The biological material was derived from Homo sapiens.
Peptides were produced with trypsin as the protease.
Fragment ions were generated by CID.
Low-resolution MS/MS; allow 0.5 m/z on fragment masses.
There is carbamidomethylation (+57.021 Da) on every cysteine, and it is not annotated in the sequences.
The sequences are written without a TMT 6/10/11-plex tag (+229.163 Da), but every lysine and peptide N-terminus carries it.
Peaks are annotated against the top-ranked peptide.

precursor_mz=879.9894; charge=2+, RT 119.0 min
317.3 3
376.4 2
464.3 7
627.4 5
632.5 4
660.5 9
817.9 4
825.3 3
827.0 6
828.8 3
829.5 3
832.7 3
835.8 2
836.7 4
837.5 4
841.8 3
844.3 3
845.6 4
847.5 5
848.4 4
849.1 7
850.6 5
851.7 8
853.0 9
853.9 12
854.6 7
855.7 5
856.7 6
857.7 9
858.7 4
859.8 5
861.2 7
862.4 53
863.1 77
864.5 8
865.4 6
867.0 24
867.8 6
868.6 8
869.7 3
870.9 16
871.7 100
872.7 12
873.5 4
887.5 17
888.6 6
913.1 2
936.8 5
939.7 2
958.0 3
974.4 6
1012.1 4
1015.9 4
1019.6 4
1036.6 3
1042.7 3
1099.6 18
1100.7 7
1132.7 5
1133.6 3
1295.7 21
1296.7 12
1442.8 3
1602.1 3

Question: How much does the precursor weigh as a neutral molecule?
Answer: The calculation (m/z − 1.00728) × 2 returns 1757.964 Da.

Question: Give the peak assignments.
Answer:
627.4 y5
887.5 y7 +FL
1099.6 y9 +PD
1295.7 y11 +PV
1442.8 y12 +F
317.3 b1 +S
464.3 b2 +F
660.5 b4 +PV
1019.6 b7 +PDF
1132.7 b8 +L
854.6 b6-H2O
632.5 a4
870.9 p-H2O++
855.7 b6-H2O 13C
888.6 y7 13C
1100.7 y9 13C
1133.6 b8 13C
1296.7 y11 13C

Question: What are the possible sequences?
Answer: SFPVPDFLPNQLR 0.98

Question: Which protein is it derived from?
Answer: Prolyl 3-hydroxylase 3 (P3H3, Q8IVL6), residues 308 to 320.

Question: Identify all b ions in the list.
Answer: b1, b2, b4, b7 and b8.

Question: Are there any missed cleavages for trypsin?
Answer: No.

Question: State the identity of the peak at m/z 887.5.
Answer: The m/z 887.5 peak is y7, meaning the last 7 residues (FLPNQLR), charge 1+.